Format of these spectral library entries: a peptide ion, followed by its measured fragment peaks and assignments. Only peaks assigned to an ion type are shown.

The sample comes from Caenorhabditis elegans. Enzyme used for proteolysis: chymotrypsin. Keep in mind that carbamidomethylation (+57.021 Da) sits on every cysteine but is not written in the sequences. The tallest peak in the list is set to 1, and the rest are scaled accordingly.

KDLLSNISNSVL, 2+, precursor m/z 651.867
132.102(0.158) (y(1)) | 159.113(0.151) (int. SV-CO) | 184.072(0.200) (int. SN-H2O) | 187.108(0.120) (int. SV) | 201.123(0.054) (int. LS) |
202.082(0.408) (int. SN) | 226.119(0.072) (b(2)-H2O) | 228.134(0.081) (int. NI) | 231.171(0.205) (y(2)) | 244.130(0.169) (b(2)) |
271.104(0.428) (int. SNS-H2O) | 289.115(0.198) (int. SNS) | 315.167(0.161) (int. LSN) | 327.185(0.050) (b(6)-H2O 2+) | 339.203(0.054) (b(3)-H2O) |
342.203(0.063) (int. DLL) | 357.213(0.215) (b(3)) | 402.200(0.074) (int. SNIS) | 428.252(0.132) (int. LLSN) | 442.303(0.105) (a(4)) |
452.287(0.063) (b(4)-H2O) | 470.297(0.283) (b(4)) | 484.266(0.050) (b(9)-H2O 2+) | 539.321(0.091) (b(5)-H2O) | 557.331(0.132) (b(5)) |
654.347(0.314) (b(6)-NH3) | 671.373(0.732) (b(6)) | 756.462(0.171) (a(7)) | 766.447(0.088) (b(7)-H2O) | 784.458(0.834) (b(7)) |
843.493(0.051) (a(8)) | 853.479(0.191) (b(8)-H2O) | 871.489(0.420) (b(8)) | 967.521(0.064) (b(9)-H2O) | 985.532(0.251) (b(9)) |
1044.570(0.055) (a(10)) | 1054.554(1.000) (b(10)-H2O) | 1072.564(0.617) (b(10))
Reliability: high

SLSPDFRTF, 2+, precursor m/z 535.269
120.081(0.051) (immonium F) | 157.098(0.081) (int. SP-CO) | 166.086(0.029) (y(1)) | 173.129(0.995) (a(2)) | 185.092(0.070) (int. SP) |
201.124(0.459) (b(2)) | 213.087(0.069) (int. PD) | 267.135(0.029) (y(2)) | 270.146(0.013) (b(3)-H2O) | 282.109(0.026) (int. SPD-H2O) |
300.120(0.039) (int. SPD) | 304.177(0.031) (int. FR) | 360.156(0.015) (int. PDF) | 405.225(0.013) (y(3)-H2O) | 423.236(0.094) (y(3)) |
516.258(0.030) (int. PDFR) | 552.294(0.023) (y(4)-H2O) | 570.305(1.000) (y(4)) | 617.305(0.015) (int. PDFRT) | 668.308(0.021) (y(5)-NH3) |
685.331(0.497) (y(5)) | 764.373(0.029) (y(6)-H2O) | 765.358(0.016) (y(6)-NH3) | 782.385(0.941) (y(6)) | 851.407(0.050) (y(7)-H2O) |
869.417(0.521) (y(7))
Reliability: high

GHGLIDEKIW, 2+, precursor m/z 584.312
110.071(0.088) (immonium H) | 159.092(0.087) (immonium W) | 167.093(0.354) (a(2)) | 195.088(1.000) (b(2)) | 205.098(0.415) (y(1)) |
234.099(0.067) (b(3)-H2O) | 240.135(0.285) (int. EK-H2O) | 252.110(0.574) (b(3)) | 258.145(0.083) (int. EK) | 284.197(0.045) (int. GLI) |
318.182(0.218) (y(2)) | 337.199(0.183) (a(4)) | 355.162(0.086) (int. DEK-H2O) | 358.161(0.072) (int. IDE) | 365.194(0.382) (b(4)) |
371.229(0.120) (int. EKI) | 373.173(0.105) (int. DEK) | 399.225(0.064) (int. GLID) | 446.277(0.074) (y(3)) | 450.283(0.082) (a(5)) |
478.279(0.290) (b(5)) | 486.257(0.163) (int. IDEK) | 593.306(0.277) (b(6)) | 694.353(0.114) (a(7)) | 704.337(0.122) (b(7)-H2O) |
722.348(0.493) (b(7)) | 850.442(0.187) (b(8)) | 945.517(0.092) (b(9)-H2O) | 963.527(0.089) (b(9))
Reliability: high